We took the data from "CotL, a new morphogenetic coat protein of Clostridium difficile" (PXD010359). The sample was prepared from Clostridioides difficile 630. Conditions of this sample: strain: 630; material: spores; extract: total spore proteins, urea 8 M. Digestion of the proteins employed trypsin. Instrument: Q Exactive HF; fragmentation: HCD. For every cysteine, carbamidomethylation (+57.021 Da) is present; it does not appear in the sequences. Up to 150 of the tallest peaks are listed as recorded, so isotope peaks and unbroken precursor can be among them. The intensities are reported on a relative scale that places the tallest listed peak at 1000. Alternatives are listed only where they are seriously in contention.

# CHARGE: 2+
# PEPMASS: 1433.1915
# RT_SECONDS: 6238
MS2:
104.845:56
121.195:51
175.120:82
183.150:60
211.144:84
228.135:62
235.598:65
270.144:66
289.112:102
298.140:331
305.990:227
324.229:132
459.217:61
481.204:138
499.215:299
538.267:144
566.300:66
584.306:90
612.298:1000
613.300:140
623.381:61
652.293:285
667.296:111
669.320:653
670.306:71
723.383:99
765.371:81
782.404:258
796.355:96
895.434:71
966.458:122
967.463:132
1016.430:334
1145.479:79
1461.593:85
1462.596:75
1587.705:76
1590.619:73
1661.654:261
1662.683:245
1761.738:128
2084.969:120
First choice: [Gln->pyro-Glu]-QVSSNIGLPLLVAECGVEGYEESFER [0.90]
PTMs: cyclisation to pyroglutamate on the N-terminus
Molecular formula: C125H193N31O44S
Precursor mass error: +5.1 ppm
Explained intensity: 76%
Bond coverage: 14 of 25
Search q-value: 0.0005
Protein: ATP-binding protein (CD630_14170, Q18BT6)
Location: 62-87
Marked peaks: b6 = 612.30, b7 = 669.32, y8 = 1016.43, b3 = 298.14, b5 = 499.22, b7-NH3 = 652.29, y14 = 1661.65, b8 = 782.40, y4 = 538.27, b6 M+1 = 613.30, b5-H2O = 481.20, int. LPL = 324.23, y5 = 667.30, int. SSN = 289.11, y6 = 796.36, a6 = 584.31, y12 = 1461.59, int. LP = 211.14, y1 = 175.12, b8-NH3 = 765.37, y9 = 1145.48, y12 M+1 = 1462.60, y13 = 1590.62, a3 = 270.14, int. NI = 228.14, int. LP-CO = 183.15